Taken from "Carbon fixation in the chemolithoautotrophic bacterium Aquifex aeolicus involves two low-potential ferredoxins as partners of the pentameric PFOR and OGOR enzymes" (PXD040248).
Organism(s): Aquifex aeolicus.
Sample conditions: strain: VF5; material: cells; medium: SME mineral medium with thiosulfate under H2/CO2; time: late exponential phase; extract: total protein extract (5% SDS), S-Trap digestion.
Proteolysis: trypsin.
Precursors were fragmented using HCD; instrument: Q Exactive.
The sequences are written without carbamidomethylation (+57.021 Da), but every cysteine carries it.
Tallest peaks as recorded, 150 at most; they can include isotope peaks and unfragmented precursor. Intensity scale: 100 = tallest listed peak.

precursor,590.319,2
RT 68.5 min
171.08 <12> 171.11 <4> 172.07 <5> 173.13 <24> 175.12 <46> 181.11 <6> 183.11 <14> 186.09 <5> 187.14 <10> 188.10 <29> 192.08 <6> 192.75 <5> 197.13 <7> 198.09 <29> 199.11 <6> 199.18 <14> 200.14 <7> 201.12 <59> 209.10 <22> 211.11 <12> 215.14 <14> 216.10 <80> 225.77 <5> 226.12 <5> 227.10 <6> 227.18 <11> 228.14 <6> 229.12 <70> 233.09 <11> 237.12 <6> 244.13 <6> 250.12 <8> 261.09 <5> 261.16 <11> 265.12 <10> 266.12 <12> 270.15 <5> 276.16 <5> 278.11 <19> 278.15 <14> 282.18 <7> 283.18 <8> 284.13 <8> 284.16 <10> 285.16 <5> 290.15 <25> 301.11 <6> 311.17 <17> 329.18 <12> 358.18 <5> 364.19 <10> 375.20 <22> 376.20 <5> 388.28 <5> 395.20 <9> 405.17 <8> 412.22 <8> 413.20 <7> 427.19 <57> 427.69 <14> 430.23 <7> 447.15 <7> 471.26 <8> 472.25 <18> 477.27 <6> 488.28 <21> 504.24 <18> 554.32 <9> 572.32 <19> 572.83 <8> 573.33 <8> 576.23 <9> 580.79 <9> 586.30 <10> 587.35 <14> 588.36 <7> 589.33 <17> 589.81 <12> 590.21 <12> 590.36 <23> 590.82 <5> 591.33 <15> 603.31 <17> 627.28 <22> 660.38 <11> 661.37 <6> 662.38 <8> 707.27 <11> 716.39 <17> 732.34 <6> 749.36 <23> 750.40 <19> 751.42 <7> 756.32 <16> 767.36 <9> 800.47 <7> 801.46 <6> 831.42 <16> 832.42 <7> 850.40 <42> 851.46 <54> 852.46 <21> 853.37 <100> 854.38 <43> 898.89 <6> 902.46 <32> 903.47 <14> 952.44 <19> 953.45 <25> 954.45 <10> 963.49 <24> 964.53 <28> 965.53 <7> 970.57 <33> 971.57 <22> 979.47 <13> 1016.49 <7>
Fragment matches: 188.10 (a2+) | 198.09 (b2-H2O+) | 216.10 (b2+) | 244.13 (y2-NH3+) | 261.16 (y2+) | 311.17 (b3-H2O+) | 329.18 (b3+) | 358.18 (y3-NH3+) | 364.19 (internal TYV) | 375.20 (y3+) | 376.20 (y3+ 13C) | 412.22 (b4-H2O+) | 413.20 (b4-NH3+) | 430.23 (b4+) | 471.26 (y4-NH3+) | 477.27 (internal ITYV) | 488.28 (y4+) | 587.35 (y5+) | 588.36 (y5+ 13C) | 851.46 (y7+) | 852.46 (y7+ 13C) | 902.46 (b8-NH3+) | 903.47 (b8-NH3+ 13C) | 1016.49 (b9-NH3+)
Matches:
- NTITYVINNK (99%)
Modified residues: none
Monoisotopic mass: 1178.6295 Da
Matched intensity: 23%
Bond coverage: 7 of 9
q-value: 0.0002
Precursor neutral mass: 1178.623 Da
Order not shown by the fragments: N1-T2, N9-K10
Likely co-fragmented peptide: EVVPEGYEMK, 2+, precursor 590.78. Ions: 229.12 (b2+) | 278.15 (y2+) | 627.28 (y5+) | 756.32 (y6+) | 853.37 (y7+) | 952.44 (y8+)